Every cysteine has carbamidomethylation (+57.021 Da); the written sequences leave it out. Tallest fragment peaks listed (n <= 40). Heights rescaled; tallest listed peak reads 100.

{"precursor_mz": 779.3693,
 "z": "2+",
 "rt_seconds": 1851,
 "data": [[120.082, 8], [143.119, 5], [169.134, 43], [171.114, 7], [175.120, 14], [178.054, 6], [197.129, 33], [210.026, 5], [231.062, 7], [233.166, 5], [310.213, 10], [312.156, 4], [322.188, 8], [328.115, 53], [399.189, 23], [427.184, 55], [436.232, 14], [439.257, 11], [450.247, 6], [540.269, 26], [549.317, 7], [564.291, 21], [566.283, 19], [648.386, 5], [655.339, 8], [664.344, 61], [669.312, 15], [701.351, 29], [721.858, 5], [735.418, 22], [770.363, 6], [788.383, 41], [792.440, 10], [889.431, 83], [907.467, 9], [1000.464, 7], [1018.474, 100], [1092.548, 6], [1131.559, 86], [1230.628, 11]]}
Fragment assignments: 175.12 -> y(1) +R | 322.19 -> y(2) +F | 436.23 -> y(3) +N | 564.29 -> y(4) +Q | 701.35 -> y(5) +H | 788.38 -> y(6) +S | 889.43 -> y(7) +T | 1018.47 -> y(8) +E | 1131.56 -> y(9) +L | 566.28 -> y(9) 2+ | 1230.63 -> y(10) +V | 664.34 -> y(11) 2+ +P | 721.86 -> y(12) 2+ +D | 231.06 -> b(2) +DD | 328.12 -> b(3) +P | 427.18 -> b(4) +V | 540.27 -> b(5) +L | 669.31 -> b(6) +E | 770.36 -> b(7) +T | 1000.46 -> y(8)-H2O | 655.34 -> y(11)-H2O 2+ | 399.19 -> a(4) | 169.13 -> internal-PV-CO | 197.13 -> internal-PV | 310.21 -> internal-PVL | 312.16 -> internal-DPV | 439.26 -> internal-PVLE | 120.08 -> imm(F)
ID: DDPVLETSHQNFR
Certainty: very strong, 99%
Chemical formula: C66H100N20O24
Calculated monoisotopic mass: 1556.7219 Da
Precursor error: +1.4 ppm
Explained intensity: 90%
Bonds covered: 12 of 12
From protein: Zinc finger protein 202 (ZNF202, O95125)
Residues: 38-50
Neutral mass: 1556.724 Da
Order not fixed by the main ion series: none

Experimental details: Species of origin: Homo sapiens. Sample conditions: strain: U2OS; material: cells; method: Q Exactive HF; fraction: F1. The proteins were cleaved with trypsin. Fragmentation = HCD.